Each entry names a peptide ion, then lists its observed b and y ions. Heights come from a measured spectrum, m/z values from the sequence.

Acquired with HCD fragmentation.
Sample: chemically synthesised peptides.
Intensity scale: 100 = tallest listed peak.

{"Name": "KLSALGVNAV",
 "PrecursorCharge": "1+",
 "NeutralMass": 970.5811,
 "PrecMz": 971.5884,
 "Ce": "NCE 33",
 "peakList": {"242.186": [14, "b2"], "303.166": [19, "y3"], "329.218": [15, "b3"], "400.255": [49, "b4"], "513.340": [65, "b5"], "570.361": [35, "b6"], "669.429": [100, "b7"], "783.472": [26, "b8"], "854.509": [38, "b9"]}}

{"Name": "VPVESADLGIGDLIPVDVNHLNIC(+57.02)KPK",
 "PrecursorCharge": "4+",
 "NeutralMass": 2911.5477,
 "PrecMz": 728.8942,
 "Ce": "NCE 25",
 "peakList": {"147.113": [1, "y1"], "197.128": [1, "b2"], "244.166": [2, "y2"], "296.197": [1, "b3"], "372.261": [1, "y3"], "511.945": [15, "y13^3"], "512.271": [11, "b5"], "532.291": [1, "y4"], "549.640": [3, "y14^3"], "562.306": [1, "y9^2"], "583.309": [1, "b6"], "611.840": [1, "y10^2"], "669.353": [1, "y11^2"], "698.336": [3, "b7"], "718.888": [2, "y12^2"], "759.418": [3, "y6"], "767.414": [100, "y13^2"], "811.420": [3, "b8"], "823.956": [14, "y14^2"], "868.441": [15, "b9"], "880.498": [4, "y15^2"], "938.011": [5, "y16^2"], "938.500": [4, "y26^3"], "966.522": [12, "y17^2"], "981.525": [4, "b10"], "1153.573": [13, "b12"], "1266.658": [7, "b13"], "1379.742": [1, "b14"]}}

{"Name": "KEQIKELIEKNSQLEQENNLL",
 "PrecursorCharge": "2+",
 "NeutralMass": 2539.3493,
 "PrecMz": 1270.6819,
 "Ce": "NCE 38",
 "peakList": {"245.186": [6, "y2"], "258.145": [61, "b2"], "386.203": [87, "b3"], "499.287": [100, "b4"], "627.382": [56, "b5"], "756.425": [42, "b6"], "869.509": [72, "b7"], "982.593": [55, "b8"], "1111.636": [28, "b9"], "1148.593": [8, "b19^2"]}}

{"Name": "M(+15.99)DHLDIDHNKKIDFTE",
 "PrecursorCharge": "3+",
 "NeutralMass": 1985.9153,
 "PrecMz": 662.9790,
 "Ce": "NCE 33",
 "peakList": {"148.060": [92, "y1"], "249.108": [100, "y2"], "263.070": [17, "b2"], "314.623": [2, "b5^2"], "396.177": [9, "y3"], "400.129": [37, "b3"], "428.679": [2, "b7^2"], "497.208": [19, "b8^2"], "497.764": [3, "y8^2"], "513.213": [17, "b4"], "554.230": [18, "b9^2"], "566.293": [63, "y9^2"], "618.277": [14, "b10^2"], "623.807": [6, "y10^2"], "624.288": [5, "y5"], "628.240": [39, "b5"], "680.349": [14, "y11^2"], "682.325": [11, "b11^2"], "737.862": [14, "y12^2"], "738.867": [23, "b12^2"], "741.324": [13, "b6"], "752.383": [14, "y6"], "794.404": [23, "y13^2"], "796.380": [24, "b13^2"], "856.351": [55, "b7"], "862.934": [10, "y14^2"], "869.914": [14, "b14^2"], "880.477": [14, "y7"], "920.438": [13, "b15^2"], "920.447": [13, "y15^2"], "993.409": [5, "b8"], "994.520": [15, "y8"], "1131.579": [3, "y9"], "1235.547": [2, "b10"]}}

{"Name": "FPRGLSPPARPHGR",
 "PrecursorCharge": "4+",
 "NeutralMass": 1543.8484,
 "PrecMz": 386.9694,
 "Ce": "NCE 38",
 "peakList": {"175.119": [37, "y1"], "185.103": [4, "y3^2"], "232.140": [8, "y2"], "233.630": [3, "y4^2"], "296.503": [2, "y8^3"], "329.687": [2, "b6^2"], "347.199": [8, "y6^2"], "369.199": [5, "y3"], "395.725": [100, "y7^2"], "401.230": [4, "b3"], "434.250": [5, "y12^3"], "444.252": [33, "y8^2"], "458.251": [8, "b4"], "466.252": [52, "y4"], "466.601": [22, "y13^3"], "487.768": [7, "y9^2"], "571.335": [11, "b5"], "572.820": [14, "y11^2"], "622.353": [2, "y5"], "658.367": [14, "b6"]}}

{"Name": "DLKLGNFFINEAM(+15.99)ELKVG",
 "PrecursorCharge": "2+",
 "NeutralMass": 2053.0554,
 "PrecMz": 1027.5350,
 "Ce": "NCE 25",
 "peakList": {"229.118": [1, "b2"], "303.203": [25, "y3"], "357.213": [8, "b3"], "416.287": [9, "y4"], "470.297": [21, "b4"], "527.319": [5, "b5"], "545.329": [5, "y5"], "641.362": [6, "b6"], "692.365": [4, "y6"], "755.374": [2, "b13^2"], "763.402": [6, "y7"], "788.430": [9, "b7"], "819.895": [12, "b14^2"], "849.432": [2, "y15^2"], "876.437": [14, "b15^2"], "892.444": [5, "y8"], "913.479": [20, "y16^2"], "935.499": [5, "b8"], "940.485": [24, "b16^2"], "970.021": [43, "y17^2"], "990.019": [100, "b17^2"], "1006.487": [14, "y9"], "1048.583": [11, "b9"], "1119.571": [6, "y10"], "1162.625": [3, "b10"], "1266.640": [8, "y11"], "1291.668": [3, "b11"], "1362.705": [2, "b12"], "1413.708": [2, "y12"]}}

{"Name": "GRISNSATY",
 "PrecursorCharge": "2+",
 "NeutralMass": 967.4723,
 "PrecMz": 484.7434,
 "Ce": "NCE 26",
 "peakList": {"182.081": [65, "y1"], "214.130": [1, "b2"], "283.129": [61, "y2"], "308.164": [3, "b6^2"], "327.214": [1, "b3"], "343.683": [6, "b7^2"], "354.166": [1, "y3"], "394.206": [22, "b8^2"], "414.246": [1, "b4"], "528.289": [7, "b5"], "615.321": [19, "b6"], "686.358": [100, "b7"], "787.406": [77, "b8"]}}

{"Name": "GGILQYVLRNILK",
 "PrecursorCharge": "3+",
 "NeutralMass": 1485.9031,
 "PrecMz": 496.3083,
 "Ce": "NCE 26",
 "peakList": {"115.050": [1, "b2"], "147.113": [3, "y1"], "228.134": [11, "b3"], "260.197": [2, "y2"], "341.218": [2, "b4"], "378.758": [1, "y6^2"], "428.292": [2, "y7^2"], "469.277": [1, "b5"], "500.801": [2, "b9^2"], "509.824": [13, "y8^2"], "557.822": [1, "b10^2"], "573.853": [47, "y9^2"], "630.395": [100, "y10^2"], "643.425": [1, "y5"], "686.937": [9, "y11^2"], "715.448": [1, "y12^2"], "756.509": [1, "y6"], "855.577": [1, "y7"], "1000.594": [3, "b9"], "1018.641": [2, "y8"]}}